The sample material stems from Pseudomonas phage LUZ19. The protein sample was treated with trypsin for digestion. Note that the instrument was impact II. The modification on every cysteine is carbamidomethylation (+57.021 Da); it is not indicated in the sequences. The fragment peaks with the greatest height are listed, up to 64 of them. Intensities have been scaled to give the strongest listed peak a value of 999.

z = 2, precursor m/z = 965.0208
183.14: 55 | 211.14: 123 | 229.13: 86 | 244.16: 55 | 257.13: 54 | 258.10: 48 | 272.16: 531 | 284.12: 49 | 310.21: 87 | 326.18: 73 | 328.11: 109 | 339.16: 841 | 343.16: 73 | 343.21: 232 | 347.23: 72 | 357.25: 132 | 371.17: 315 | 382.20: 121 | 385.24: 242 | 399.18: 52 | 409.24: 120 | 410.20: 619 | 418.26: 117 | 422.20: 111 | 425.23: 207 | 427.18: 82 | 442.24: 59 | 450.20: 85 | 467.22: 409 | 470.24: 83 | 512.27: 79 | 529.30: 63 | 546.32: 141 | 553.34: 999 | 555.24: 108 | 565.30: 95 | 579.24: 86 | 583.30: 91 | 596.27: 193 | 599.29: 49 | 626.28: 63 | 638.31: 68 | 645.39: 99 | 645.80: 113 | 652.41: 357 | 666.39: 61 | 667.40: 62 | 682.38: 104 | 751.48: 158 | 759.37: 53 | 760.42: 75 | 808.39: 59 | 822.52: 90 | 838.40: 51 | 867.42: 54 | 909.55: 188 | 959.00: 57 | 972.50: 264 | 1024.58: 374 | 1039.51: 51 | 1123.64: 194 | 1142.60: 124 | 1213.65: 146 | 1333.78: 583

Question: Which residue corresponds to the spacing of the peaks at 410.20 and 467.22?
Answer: gap=57.02; residue=glycine (G); residue mass=57.02

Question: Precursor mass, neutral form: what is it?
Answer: First m/z − 1.00728, then × 2: 1928.027 Da.

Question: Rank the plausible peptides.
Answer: [Gln->pyro-Glu]-QLNAGEPLVDSAVVPLPAR
Confidence in the match: very strong
Other possibilities: none close

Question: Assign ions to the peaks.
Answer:
mz,ion
310.21,int PLV
326.18,y3-NH3
339.16,b3
343.21,y3
382.20,a4
410.20,b4
450.20,b5-NH3
467.22,b5
512.27,int PLVDS
553.34,y5
579.24,b6-NH3
583.30,int PLVDSA
596.27,b6
652.41,y6
667.40,y13++
751.48,y7
760.42,y15++
822.52,y8
909.55,y9
1024.58,y10
1123.64,y11
1333.78,y13

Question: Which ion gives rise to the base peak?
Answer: At m/z 553.34 the ion is y5, which denotes the last 5 residues (PLPAR), charge 1+.

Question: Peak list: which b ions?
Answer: b3, b4, b5 and b6.

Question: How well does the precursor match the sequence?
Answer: Referenced to the computed m/z of 965.0256, the error is -5.0 ppm.

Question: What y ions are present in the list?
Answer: y3, y5, y6, y7, y8, y9, y10, y11, y13 and y15.